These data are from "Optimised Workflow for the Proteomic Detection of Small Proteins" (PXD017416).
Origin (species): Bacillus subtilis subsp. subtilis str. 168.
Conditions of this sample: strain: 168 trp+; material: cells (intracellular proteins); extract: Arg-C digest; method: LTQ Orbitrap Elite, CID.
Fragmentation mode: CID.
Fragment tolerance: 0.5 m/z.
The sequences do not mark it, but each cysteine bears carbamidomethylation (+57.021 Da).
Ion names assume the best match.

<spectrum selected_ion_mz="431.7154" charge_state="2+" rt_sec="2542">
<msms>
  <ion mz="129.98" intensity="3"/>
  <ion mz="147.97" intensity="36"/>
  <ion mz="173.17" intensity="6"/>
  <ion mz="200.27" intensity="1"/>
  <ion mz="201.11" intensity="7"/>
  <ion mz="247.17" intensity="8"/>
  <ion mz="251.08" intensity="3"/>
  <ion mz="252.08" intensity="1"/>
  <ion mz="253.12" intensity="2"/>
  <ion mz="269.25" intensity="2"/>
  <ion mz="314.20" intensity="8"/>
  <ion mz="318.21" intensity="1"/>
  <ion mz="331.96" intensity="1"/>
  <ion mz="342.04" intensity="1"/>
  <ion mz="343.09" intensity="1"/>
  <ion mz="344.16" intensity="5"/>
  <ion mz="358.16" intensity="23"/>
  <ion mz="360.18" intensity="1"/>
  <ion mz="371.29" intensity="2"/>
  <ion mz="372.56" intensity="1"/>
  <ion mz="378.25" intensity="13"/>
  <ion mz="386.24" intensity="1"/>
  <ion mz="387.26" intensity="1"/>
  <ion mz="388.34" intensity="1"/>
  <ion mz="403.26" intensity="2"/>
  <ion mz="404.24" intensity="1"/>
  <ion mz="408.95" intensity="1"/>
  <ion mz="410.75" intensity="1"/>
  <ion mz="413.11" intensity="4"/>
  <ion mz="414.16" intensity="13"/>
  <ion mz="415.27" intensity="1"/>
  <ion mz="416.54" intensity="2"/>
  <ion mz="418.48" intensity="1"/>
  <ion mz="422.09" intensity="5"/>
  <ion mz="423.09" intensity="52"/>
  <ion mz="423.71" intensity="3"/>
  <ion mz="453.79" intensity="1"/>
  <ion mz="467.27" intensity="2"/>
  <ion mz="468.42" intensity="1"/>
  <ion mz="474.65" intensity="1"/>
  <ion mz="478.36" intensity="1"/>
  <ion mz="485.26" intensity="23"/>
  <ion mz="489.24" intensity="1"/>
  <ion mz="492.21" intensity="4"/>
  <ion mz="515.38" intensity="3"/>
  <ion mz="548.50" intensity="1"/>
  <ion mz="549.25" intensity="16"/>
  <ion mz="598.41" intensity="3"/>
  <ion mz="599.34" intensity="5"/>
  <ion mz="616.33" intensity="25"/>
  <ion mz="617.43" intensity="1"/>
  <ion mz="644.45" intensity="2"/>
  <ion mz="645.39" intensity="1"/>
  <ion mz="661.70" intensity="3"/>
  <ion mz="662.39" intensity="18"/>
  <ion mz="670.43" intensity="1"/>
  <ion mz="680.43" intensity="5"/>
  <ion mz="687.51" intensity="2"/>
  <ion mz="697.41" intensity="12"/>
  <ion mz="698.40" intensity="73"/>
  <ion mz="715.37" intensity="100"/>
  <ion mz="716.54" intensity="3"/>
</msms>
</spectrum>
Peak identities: 129.98 = y1-H2O+, 147.97 = y1+, 173.17 = a2+, 201.11 = b2+, 247.17 = y2+, 314.20 = b3+, 378.25 = y3+, 423.09 = precursor-H2O++, 467.27 = b5-H2O+, 485.26 = b5+, 492.21 = y4+, 549.25 = y5+, 598.41 = b6-H2O+, 599.34 = b6-NH3+, 616.33 = b6+, 617.43 = b6+ isotope, 662.39 = y6+, 697.41 = b7-H2O+, 698.40 = b7-NH3+, 715.37 = b7+, 716.54 = b7+ isotope
ID: SLLGNMVE
Probability correct: 99%
Could also be: none found
PTMs: none; Intensity explained: 80%; Cleavages seen: 6 of 7; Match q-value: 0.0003; Order not fixed by the main ion series: S1-L2